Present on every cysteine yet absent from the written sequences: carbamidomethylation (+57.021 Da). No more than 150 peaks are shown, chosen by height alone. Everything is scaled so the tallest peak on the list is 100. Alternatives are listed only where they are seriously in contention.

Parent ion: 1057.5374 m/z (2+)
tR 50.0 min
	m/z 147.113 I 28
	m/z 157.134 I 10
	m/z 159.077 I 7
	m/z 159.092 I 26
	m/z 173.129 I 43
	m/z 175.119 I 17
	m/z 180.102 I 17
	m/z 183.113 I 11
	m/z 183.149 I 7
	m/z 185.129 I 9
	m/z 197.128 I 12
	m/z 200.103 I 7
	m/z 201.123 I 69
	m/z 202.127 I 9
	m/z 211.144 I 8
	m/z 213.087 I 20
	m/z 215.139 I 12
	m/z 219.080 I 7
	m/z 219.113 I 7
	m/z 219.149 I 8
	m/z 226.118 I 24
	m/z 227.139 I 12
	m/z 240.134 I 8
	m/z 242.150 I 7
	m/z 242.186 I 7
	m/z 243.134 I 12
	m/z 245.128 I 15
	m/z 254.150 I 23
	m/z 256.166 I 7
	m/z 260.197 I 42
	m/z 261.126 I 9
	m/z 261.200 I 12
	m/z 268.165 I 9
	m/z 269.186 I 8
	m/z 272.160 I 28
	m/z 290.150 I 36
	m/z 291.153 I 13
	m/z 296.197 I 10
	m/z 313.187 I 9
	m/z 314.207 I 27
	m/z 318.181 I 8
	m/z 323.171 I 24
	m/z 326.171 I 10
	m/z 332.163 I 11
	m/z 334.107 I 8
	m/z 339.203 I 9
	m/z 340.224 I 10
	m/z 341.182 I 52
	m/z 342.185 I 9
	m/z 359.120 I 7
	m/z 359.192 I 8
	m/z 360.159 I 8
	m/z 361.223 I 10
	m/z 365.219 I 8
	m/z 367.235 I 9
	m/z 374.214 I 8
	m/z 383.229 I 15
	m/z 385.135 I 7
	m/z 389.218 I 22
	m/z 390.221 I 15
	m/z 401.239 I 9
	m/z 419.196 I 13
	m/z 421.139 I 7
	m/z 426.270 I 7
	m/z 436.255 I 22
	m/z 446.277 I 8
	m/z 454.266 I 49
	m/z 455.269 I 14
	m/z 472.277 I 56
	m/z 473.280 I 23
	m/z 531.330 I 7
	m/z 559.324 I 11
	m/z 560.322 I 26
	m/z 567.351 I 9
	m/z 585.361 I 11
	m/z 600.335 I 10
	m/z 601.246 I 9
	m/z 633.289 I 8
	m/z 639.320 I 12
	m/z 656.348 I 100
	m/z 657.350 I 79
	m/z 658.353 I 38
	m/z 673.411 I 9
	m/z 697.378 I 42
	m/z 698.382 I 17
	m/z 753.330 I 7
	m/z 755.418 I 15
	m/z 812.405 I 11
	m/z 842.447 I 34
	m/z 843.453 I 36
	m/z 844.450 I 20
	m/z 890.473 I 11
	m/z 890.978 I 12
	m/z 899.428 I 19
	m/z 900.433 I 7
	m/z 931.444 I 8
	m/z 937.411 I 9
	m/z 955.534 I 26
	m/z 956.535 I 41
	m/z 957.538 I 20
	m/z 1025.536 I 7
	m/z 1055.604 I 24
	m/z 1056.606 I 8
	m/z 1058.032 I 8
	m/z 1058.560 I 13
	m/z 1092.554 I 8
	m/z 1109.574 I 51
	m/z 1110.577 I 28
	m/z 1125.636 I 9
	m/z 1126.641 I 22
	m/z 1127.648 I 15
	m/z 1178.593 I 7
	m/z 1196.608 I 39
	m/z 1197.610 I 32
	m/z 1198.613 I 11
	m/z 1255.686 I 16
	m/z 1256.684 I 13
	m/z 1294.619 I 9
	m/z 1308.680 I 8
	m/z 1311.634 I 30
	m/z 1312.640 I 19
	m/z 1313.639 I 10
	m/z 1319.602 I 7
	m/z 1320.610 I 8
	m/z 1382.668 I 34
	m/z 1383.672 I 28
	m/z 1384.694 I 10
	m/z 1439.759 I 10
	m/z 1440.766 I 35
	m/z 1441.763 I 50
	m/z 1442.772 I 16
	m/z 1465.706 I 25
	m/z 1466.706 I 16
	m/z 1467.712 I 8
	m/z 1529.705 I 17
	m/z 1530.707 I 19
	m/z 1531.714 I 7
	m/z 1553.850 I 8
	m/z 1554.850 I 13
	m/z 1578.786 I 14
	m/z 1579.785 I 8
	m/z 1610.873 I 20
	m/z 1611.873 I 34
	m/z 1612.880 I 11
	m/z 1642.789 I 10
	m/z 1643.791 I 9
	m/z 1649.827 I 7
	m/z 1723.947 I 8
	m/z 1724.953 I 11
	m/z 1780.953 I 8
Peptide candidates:
  SLISALM[+15.9949]ADSPLSDHNWLK: very strong
Modified residues: oxidation on M7; Elemental formula: C93H148N24O30S; Intensity explained: 42%; Bonds covered: 15 of 18; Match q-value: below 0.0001; Protein match: Bisucaberin biosynthesis protein C (bibC, B6EP94); Measured neutral mass: 2113.060 Da
Assigned peaks: 147.113 y1 +K, 260.197 y2 +L, 446.277 y3 +W, 560.322 y4 +N, 697.378 y5 +H, 812.405 y6 +D, 1109.574 y9 +PLS, 1196.608 y10 +S, 1311.634 y11 +D, 1382.668 y12 +A, 1529.705 y13 +M[+15.9949], 1642.789 y14 +L, 201.123 b2 +SL, 314.207 b3 +I, 401.239 b4 +S, 472.277 b5 +A, 585.361 b6 +L, 242.186 y2-H2O, 1092.554 y9-NH3, 1178.593 y10-H2O, 1465.706 y13-CH4SO, 1578.786 y14-CH4SO, 1649.827 y15-CH4SO, 183.113 b2-H2O, 296.197 b3-H2O, 383.229 b4-H2O, 454.266 b5-H2O, 567.351 b6-H2O, 173.129 a2, 1025.536 prec-CH4SO++, 254.150 int ISA-H2O, 272.160 int ISA, 332.163 int ALM[+15.9949], 334.107 int M[+15.9949]AD, 419.196 int SALM[+15.9949], 421.139 int M[+15.9949]ADS, 159.092 imm W, 202.127 b2 iso1, 261.200 y2 iso1, 455.269 b5-H2O iso1, 473.280 b5 iso1, 698.382 y5 iso1, 1110.577 y9 iso1, 1197.610 y10 iso1, 1198.613 y10 iso2, 1312.640 y11 iso1, 1313.639 y11 iso2, 1383.672 y12 iso1, 1466.706 y13-CH4SO iso1, 1467.712 y13-CH4SO iso2, 1530.707 y13 iso1, 1531.714 y13 iso2, 1579.785 y14-CH4SO iso1, 1643.791 y14 iso1

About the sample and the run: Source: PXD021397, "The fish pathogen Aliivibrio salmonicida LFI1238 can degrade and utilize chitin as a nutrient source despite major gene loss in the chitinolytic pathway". The sample comes from Aliivibrio salmonicida LFI1238. Enzymatic digestion was performed using trypsin. Fragmentation was carried out by HCD, with Q Exactive as the instrument.